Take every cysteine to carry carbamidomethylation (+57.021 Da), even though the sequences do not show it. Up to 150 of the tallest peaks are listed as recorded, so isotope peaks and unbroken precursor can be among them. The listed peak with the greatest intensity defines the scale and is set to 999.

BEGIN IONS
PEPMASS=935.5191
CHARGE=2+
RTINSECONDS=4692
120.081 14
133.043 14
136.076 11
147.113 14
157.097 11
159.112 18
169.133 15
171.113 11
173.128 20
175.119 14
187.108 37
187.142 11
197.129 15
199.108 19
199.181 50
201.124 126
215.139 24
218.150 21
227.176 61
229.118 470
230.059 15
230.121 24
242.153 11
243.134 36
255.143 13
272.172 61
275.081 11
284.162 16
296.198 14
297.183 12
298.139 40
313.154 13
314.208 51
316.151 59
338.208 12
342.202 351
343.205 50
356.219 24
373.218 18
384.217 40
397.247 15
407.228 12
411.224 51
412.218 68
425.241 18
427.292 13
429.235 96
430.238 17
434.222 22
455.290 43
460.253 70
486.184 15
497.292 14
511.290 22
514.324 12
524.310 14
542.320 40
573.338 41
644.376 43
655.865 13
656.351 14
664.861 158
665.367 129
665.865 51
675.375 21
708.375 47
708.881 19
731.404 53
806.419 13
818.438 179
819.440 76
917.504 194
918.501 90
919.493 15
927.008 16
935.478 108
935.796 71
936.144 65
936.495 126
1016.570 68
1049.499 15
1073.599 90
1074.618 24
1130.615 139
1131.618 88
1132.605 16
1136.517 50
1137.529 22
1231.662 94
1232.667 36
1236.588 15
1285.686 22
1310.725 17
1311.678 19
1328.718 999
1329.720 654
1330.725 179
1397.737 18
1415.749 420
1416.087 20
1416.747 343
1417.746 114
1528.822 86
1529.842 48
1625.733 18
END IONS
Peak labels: 1328.718 [y14] | 1329.720 [y14 M+1] | 229.118 [b2] | 1415.749 [y15] | 342.202 [b3] | 1416.747 [y15 M+1] | 917.504 [y9] | 818.438 [y8] | 1330.725 [y14 M+2] | 664.861 [y14²⁺] | 1130.615 [y12] | 665.367 [y14²⁺ M+1] | 201.124 [a2] | 1417.746 [y15 M+2] | 1231.662 [y13] | 918.501 [y9 M+1] | 1073.599 [y11] | 1131.618 [y12 M+1] | 1528.822 [y16] | 819.440 [y8 M+1] | 460.253 [y4] | 1016.570 [y10] | 412.218 [internal PTGGV] | 227.176 [internal LL] | 272.172 [y2] | 731.404 [y7] | 665.865 [y14²⁺ M+2] | 314.208 [a3] | 199.181 [internal LL-CO] | 343.205 [b3 M+1] | 708.375 [y15²⁺] | 455.290 [b4] | 644.376 [y6] | 573.338 [y5] | 542.320 [b5] | 187.108 [internal VS] | 1232.667 [y13 M+1] | 243.134 [internal EL] | 215.139 [internal EL-CO] | 230.121 [b2 M+1] | 356.219 [internal ELL] | 511.290 [internal PTGGVV] | 199.108 [internal PT] | 1311.678 [y14-NH3] | 708.881 [y15²⁺ M+1] | 159.112 [internal VS-CO] | 373.218 [y3] | 1397.737 [y15-H2O] | 927.008 [parent-NH3²⁺] | 175.119 [y1] | 524.310 [b5-H2O] | 656.351 [y14-NH3²⁺] | 427.292 [a4] | 313.154 [internal PTGG] | 655.865 [y14-H2O²⁺] | 255.143 [y2-NH3] | 514.324 [a5] | 338.208 [internal ELL-H2O] | 157.097 [internal GV] | 171.113 [internal PT-CO]
Candidate peptides:
1. VELLSPTGGVVSSALSTPR [0.99]
Modified residues: none | Calculated monoisotopic mass: 1869.0207 Da | Precursor mass error: +1.6 ppm | Explained intensity: 83% | Cleavages seen: 17 of 18 | From protein: Uncharacterized protein (A0A3Q7GSY1) | Position in protein: 207-225 | Observed mass: 1869.024 Da

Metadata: Species: Solanum lycopersicum. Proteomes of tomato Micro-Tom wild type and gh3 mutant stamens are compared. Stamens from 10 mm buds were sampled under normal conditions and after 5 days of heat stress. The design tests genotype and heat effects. Cleavage enzyme: trypsin. Analysis was carried out on Q Exactive.